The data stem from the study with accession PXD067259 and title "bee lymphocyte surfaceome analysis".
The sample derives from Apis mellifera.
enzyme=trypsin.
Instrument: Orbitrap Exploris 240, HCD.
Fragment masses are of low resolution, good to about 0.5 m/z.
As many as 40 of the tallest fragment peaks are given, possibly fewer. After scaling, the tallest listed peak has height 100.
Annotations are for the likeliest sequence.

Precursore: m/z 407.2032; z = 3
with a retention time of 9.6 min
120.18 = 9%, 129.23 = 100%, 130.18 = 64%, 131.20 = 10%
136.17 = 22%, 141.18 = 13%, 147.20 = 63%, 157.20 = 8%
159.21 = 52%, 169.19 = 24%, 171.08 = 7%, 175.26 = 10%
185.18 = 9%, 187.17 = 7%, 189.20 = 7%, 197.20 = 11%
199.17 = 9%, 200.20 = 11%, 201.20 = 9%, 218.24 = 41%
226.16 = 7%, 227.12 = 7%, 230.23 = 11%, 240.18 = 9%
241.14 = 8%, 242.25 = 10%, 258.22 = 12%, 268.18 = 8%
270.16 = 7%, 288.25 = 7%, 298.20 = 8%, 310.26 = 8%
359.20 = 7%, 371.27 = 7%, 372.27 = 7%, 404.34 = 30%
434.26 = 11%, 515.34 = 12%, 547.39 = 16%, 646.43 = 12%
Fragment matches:
129.23 y1-H2O
147.20 y1
159.21 imm. W
200.20 y2-H2O
218.24 y2
242.25 b2
371.27 b3
404.34 y3
515.34 y4-H2O
Top hit: LKEDNSEWAK
Conf.: secure
Lower-ranked matches: none close
PTMs: none | Precursor error: -0.2 ppm | Intensity explained: 47% | Bond coverage: 5 of 9 | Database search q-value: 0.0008 | Protein's organism: Apis mellifera | Order taken from the database: L1-K2, D4-E7